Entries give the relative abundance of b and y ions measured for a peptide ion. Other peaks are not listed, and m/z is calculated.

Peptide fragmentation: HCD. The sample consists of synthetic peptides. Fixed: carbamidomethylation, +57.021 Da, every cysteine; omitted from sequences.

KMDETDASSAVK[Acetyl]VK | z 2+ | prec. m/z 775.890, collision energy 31
-----
147.113:362 y(1)+
246.181:437 y(2)+
260.143:212 b(2)+
375.170:337 b(3)+
416.287:912 y(3)+
504.212:162 b(4)+
515.355:200 y(4)+
586.392:112 y(5)+
605.260:112 b(5)+
653.303:100 b(12)++
673.424:225 y(6)+
720.287:325 b(6)+
760.456:437 y(7)+
791.324:150 b(7)+
831.493:625 y(8)+
878.356:112 b(8)+
946.520:437 y(9)+
965.388:112 b(9)+
1036.425:425 b(10)+
1047.568:600 y(10)+
1135.494:700 b(11)+
1176.611:350 y(11)+
1291.638:999 y(12)+
1305.599:387 b(12)+
1404.667:200 b(13)+
1422.678:575 y(13)+
-----

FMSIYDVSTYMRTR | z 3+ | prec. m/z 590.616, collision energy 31
-----
175.119:20 y(1)+
279.116:60 b(2)+
366.148:30 b(3)+
457.729:20 y(7)++
507.263:160 y(8)++
564.777:50 y(9)++
646.309:280 y(10)++
702.851:120 y(11)++
746.367:999 y(12)++
811.887:140 y(13)++
914.451:10 y(7)+
-----

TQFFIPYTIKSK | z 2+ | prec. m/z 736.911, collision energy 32
-----
147.113:30 y(1)+
230.114:989 b(2)+
234.145:70 y(2)+
362.240:160 y(3)+
377.182:470 b(3)+
418.747:30 y(7)++
475.324:70 y(4)+
524.250:150 b(4)+
576.372:90 y(5)+
637.334:30 b(5)+
739.435:30 y(6)+
836.488:999 y(7)+
949.572:200 y(8)+
1096.640:180 y(9)+
1243.708:290 y(10)+
-----

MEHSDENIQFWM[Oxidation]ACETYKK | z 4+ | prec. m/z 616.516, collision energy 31
-----
147.113:250 y(1)+
275.208:110 y(2)+
300.608:30 b(5)++
365.129:60 b(6)++
398.149:150 b(3)+
414.700:40 y(6)++
422.151:150 b(7)++
438.271:80 y(3)+
450.218:50 y(7)++
460.542:30 y(10)+++
478.693:150 b(8)++
485.181:50 b(4)+
523.736:190 y(8)++
539.319:120 y(4)+
540.923:30 y(12)+++
616.776:729 y(9)++
668.361:110 y(5)+
690.310:639 y(10)++
729.251:250 b(6)+
754.339:290 y(11)++
828.392:190 y(6)+
843.294:999 b(7)+
899.429:340 y(7)+
956.378:170 b(8)+
1046.464:230 y(8)+
1084.436:40 b(9)+
1232.544:60 y(9)+
-----

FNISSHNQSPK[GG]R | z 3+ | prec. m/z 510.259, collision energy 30
-----
175.119:130 y(1)+
262.119:500 b(2)+
400.688:50 b(7)++
417.257:80 y(2)+
490.755:250 y(7)++
514.310:300 y(3)+
534.271:200 y(8)++
577.787:819 y(9)++
601.342:190 y(4)+
634.329:999 y(10)++
691.350:529 y(11)++
729.400:120 y(5)+
843.443:220 y(6)+
-----

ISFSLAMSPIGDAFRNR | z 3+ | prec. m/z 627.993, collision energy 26
-----
201.123:140 b(2)+
332.188:20 y(5)++
348.192:20 b(3)+
418.212:20 y(7)++
435.224:60 b(4)+
523.281:110 y(9)++
548.308:20 b(5)+
566.797:210 y(10)++
619.345:20 b(6)+
632.317:500 y(11)++
663.369:40 y(5)+
667.835:999 y(12)++
724.377:420 y(13)++
767.893:629 y(14)++
841.428:589 y(15)++
884.944:490 y(16)++
-----

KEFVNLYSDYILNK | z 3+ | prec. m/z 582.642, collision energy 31
-----
147.113:100 y(1)+
244.166:20 y(4)++
258.145:20 b(2)+
261.156:330 y(2)+
325.697:20 y(5)++
366.208:20 b(6)++
374.240:390 y(3)+
426.727:20 y(7)++
487.324:270 y(4)+
491.256:30 b(8)++
504.282:10 b(4)+
508.258:60 y(8)++
618.325:749 b(5)+
650.387:350 y(5)+
731.409:999 b(6)+
765.414:420 y(6)+
800.406:60 b(13)++
852.446:789 y(7)+
894.472:170 b(7)+
981.504:10 b(8)+
1015.509:310 y(8)+
1096.531:80 b(9)+
1128.594:40 y(9)+
1259.594:30 b(10)+
-----

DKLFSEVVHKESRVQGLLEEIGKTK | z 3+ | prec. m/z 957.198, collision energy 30
-----
147.113:200 y(1)+
244.129:400 b(2)+
248.160:400 y(2)+
357.213:400 b(3)+
433.277:200 y(4)+
504.282:400 b(4)+
546.361:200 y(5)+
779.452:400 y(14)++
908.020:400 y(16)++
976.550:599 y(17)++
977.031:599 b(17)++
1026.084:400 y(18)++
1075.618:400 y(19)++
1140.140:200 y(20)++
1162.616:400 b(20)++
1183.647:999 b(10)+
1257.190:599 y(22)++
1313.732:400 y(23)++
-----

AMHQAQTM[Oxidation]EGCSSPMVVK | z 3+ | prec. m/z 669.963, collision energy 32
-----
147.113:460 y(1)+
203.085:40 b(2)+
246.181:509 y(2)+
287.175:100 y(5)++
334.153:40 b(6)++
340.144:450 b(3)+
345.250:260 y(3)+
384.677:260 b(7)++
454.222:90 y(8)++
458.194:90 b(8)++
468.202:599 b(4)+
476.290:60 y(4)+
522.716:80 b(9)++
539.240:599 b(5)+
551.226:80 b(10)++
573.343:779 y(5)+
620.772:50 y(11)++
667.298:759 b(6)+
747.407:979 y(7)+
768.346:619 b(7)+
907.438:589 y(8)+
915.381:220 b(8)+
964.459:999 y(9)+
1044.424:80 b(9)+
1093.502:649 y(10)+
1101.445:150 b(10)+
1261.476:40 b(11)+
-----

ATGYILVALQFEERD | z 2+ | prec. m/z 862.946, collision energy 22
-----
290.146:120 y(2)+
393.177:310 b(4)+
506.261:310 b(5)+
619.345:390 b(6)+
695.299:220 y(5)+
718.413:470 b(7)+
789.451:250 b(8)+
796.428:380 b(14)++
823.358:480 y(6)+
936.442:579 y(7)+
1007.479:999 y(8)+
1106.548:699 y(9)+
1219.632:679 y(10)+
1332.716:170 y(11)+
-----

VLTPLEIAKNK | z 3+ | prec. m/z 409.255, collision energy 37
-----
147.113:260 y(1)+
213.160:649 b(2)+
230.648:10 y(4)++
261.156:999 y(2)+
287.190:20 y(5)++
389.251:509 y(3)+
408.253:60 y(7)++
456.779:420 y(8)++
460.288:759 y(4)+
507.303:50 y(9)++
573.372:619 y(5)+
653.387:20 b(6)+
702.414:899 y(6)+
815.499:649 y(7)+
912.551:170 y(8)+
-----

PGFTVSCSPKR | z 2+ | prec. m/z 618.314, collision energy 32
-----
155.081:410 b(2)+
175.119:200 y(1)+
302.150:270 b(3)+
400.267:60 y(3)+
403.198:180 b(4)+
417.219:50 y(7)++
467.742:30 y(8)++
487.299:110 y(4)+
502.266:50 b(5)+
541.277:120 y(9)++
569.787:120 y(10)++
589.298:20 b(6)+
647.329:220 y(5)+
734.361:999 y(6)+
833.430:470 y(7)+
934.477:619 y(8)+
1081.546:200 y(9)+
1138.567:350 y(10)+
-----

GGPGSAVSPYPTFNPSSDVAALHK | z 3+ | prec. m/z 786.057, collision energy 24
-----
147.113:30 y(1)+
212.103:40 b(3)+
269.124:100 b(4)+
284.172:70 y(2)+
356.156:160 b(5)+
397.256:40 y(3)+
427.194:200 b(6)+
468.293:50 y(4)+
512.775:529 y(10)++
526.262:360 b(7)+
539.330:90 y(5)+
569.796:150 y(11)++
613.294:220 b(8)+
638.398:70 y(6)+
643.330:60 y(12)++
710.347:20 b(9)+
742.381:579 y(14)++
753.425:60 y(7)+
823.912:70 y(15)++
840.457:140 y(8)+
872.439:649 y(16)++
915.955:999 y(17)++
927.489:110 y(9)+
965.489:340 y(18)++
1001.007:200 y(19)++
1024.542:609 y(10)+
1044.523:90 y(20)++
1071.510:80 b(12)+
1073.034:50 y(21)++
1105.529:20 b(23)++
1121.561:40 y(22)++
1138.585:150 y(11)+
1218.579:100 b(13)+
1285.654:40 y(12)+
1332.622:110 b(14)+
1386.701:20 y(13)+
1483.754:90 y(14)+
1646.817:10 y(15)+
-----